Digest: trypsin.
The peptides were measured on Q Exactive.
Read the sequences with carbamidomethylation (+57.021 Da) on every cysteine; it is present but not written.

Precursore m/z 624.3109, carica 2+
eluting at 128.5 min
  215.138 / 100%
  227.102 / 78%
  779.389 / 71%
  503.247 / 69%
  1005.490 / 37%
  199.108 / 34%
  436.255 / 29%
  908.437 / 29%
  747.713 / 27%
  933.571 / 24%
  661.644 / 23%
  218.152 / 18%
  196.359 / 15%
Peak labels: PE-CO internal (199.108), a2 (215.138), y2 (218.152), PE internal (227.102), y4 (436.255), y9 2+ (503.247), y7 (779.389), y8 (908.437), y9 (1005.490)
Proposed peptide: ELPELDDAFAK
Certainty: 99%
Also possible: none close
Modified residues: none | Molecular formula: C56H86N12O20 | Calculated monoisotopic mass: 1246.6081 Da | Matched intensity: 84% | Bond coverage: 5 of 10 | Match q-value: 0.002 | Neutral mass: 1246.607 Da